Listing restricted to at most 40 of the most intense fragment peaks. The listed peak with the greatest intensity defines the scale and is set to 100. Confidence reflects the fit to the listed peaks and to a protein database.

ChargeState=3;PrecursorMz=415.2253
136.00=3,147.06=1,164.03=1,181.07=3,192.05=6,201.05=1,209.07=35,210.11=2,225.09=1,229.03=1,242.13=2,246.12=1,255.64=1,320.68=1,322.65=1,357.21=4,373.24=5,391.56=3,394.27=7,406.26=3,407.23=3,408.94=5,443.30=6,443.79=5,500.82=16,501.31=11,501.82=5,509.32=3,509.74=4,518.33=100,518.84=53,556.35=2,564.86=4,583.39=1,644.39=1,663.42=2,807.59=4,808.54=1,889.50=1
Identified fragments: 181.07 = a2; 209.07 = b2; 373.24 = y3; 509.32 = y9-H2O++; 518.33 = y9++; 807.59 = y7; 808.54 = y7 isotope
Rank 1: AHPMALLHPEK
Confidence: almost certain
Other contenders: n/a
Modified residues: none
Calculated monoisotopic mass: 1242.6543 Da
Precursor error: -0.2 ppm
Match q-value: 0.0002
Neutral mass: 1242.654 Da
Residues the ladder does not order: A1-H2, P3-M4, A5-H8, P9-K11

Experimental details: Taxon: Acidithiobacillus caldus. Sample conditions: material: planktonic cells. The digest was prepared with trypsin. Mass spectrometer: LTQ Orbitrap Elite. MS2 resolution: low (0.5 m/z tolerance).